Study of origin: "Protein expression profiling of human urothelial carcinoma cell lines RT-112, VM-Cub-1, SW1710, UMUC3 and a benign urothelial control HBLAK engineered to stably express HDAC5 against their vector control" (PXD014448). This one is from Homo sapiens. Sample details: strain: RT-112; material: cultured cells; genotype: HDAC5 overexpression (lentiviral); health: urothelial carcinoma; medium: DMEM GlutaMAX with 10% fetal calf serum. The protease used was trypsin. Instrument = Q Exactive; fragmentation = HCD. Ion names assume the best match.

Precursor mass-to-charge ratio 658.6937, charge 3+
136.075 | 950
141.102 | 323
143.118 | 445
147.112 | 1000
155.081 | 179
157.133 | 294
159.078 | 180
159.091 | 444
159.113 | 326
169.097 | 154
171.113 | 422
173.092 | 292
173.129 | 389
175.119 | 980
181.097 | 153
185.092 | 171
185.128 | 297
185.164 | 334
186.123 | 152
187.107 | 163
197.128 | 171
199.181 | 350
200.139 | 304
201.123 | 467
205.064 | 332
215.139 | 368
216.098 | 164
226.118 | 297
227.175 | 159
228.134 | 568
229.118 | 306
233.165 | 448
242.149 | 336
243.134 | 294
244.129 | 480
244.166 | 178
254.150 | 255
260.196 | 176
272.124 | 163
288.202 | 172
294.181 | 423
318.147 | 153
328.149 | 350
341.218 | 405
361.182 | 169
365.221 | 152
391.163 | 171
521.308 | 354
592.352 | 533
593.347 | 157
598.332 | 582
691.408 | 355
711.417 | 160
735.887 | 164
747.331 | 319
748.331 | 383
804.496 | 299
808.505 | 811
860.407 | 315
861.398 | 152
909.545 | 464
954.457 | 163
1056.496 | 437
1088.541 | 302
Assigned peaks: 147.112 is y1 | 186.123 is b1 | 294.181 is y2 | 365.221 is y3 | 521.308 is y5 | 592.352 is y6 | 598.332 is b6 | 691.408 is y7 | 711.417 is b7 | 804.496 is y8
Plausible peptides:
- [+57.0215]-KVQGGALEDSQLVAGVAFK (confidence 0.85)
Precursor error: +0.5 ppm
Share of listed intensity explained: 19%
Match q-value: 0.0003
Organism: Homo sapiens
Precursor neutral mass: 1973.059 Da